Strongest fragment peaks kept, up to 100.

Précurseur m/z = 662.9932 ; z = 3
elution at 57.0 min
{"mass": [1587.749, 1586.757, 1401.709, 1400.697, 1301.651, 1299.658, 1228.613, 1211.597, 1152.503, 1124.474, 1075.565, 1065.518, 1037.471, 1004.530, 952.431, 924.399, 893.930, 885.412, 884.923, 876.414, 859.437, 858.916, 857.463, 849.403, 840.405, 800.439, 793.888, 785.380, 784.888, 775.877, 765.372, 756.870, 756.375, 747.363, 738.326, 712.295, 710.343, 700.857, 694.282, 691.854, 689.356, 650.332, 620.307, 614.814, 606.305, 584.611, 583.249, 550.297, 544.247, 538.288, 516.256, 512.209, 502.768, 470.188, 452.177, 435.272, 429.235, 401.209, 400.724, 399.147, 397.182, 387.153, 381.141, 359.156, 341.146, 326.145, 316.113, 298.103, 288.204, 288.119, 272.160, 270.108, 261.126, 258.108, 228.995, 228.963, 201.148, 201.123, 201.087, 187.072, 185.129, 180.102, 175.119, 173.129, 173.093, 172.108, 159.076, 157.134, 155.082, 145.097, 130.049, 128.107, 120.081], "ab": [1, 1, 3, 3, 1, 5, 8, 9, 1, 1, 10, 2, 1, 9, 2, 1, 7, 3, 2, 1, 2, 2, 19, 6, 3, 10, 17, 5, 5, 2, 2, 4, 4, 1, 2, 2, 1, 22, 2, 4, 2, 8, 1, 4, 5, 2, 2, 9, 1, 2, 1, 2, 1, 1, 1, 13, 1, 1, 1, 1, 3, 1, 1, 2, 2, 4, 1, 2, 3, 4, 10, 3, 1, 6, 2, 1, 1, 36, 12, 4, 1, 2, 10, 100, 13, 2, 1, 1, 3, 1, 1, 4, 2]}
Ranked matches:
#1 SIAEGETAH(ox)AFGHLDFIR 0.90
Modifications: oxidation on H9 | Chemical formula: C88H131N25O28 | Explained intensity: 87% | Bonds covered: 15 of 17 | Neutral mass: 1985.958 Da | Order taken from the database: S1-I2, H13-L14
Interpreted peaks: y1 175.12; y2 288.20; y3 435.27; y4 550.30; y6 800.44; y6²⁺ 400.72; y7 857.46; y7²⁺ 429.24; y8 1004.53; y8²⁺ 502.77; y9 1075.57; y9²⁺ 538.29; y10 1228.61; y10²⁺ 614.81; y11 1299.66; y11²⁺ 650.33; y12 1400.70; y12²⁺ 700.86; y13²⁺ 765.37; y14 1586.76; y14²⁺ 793.89; y16²⁺ 893.93; b2 201.12; b3 272.16; y10-NH3 1211.60; y10-NH3²⁺ 606.31; y12-H2O²⁺ 691.85; y13-H2O²⁺ 756.38; y13-NH3²⁺ 756.87; y14-H2O²⁺ 784.89; y14-NH3²⁺ 785.38; y15-H2O²⁺ 849.40; y16-H2O²⁺ 884.92; y16-NH3²⁺ 885.41; a2 173.13; TA-CO internal 145.10; TA-H2O internal 155.08; IA-CO internal 157.13; EG-CO internal 159.08; TA internal 173.09; IA internal 185.13; EG internal 187.07; AE internal 201.09; AEG internal 258.11; GET-H2O internal 270.11; GET internal 288.12; EGE-H2O internal 298.10; EGE internal 316.11; TAH(ox) internal 326.15; GETA internal 359.16; AEGE internal 387.15; TAH(ox)A internal 397.18; immonium F 120.08; y12 13C 1401.71; y14 13C 1587.75

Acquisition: Conditions of this sample: organism: Metallosphaera javensis and Candidatus Micrarchaeota ARM-1; material: whole cells; treatment: co-culture with symbiont ARM-1. Digested with trypsin. Fragmentation: HCD; instrument: Orbitrap Exploris 480.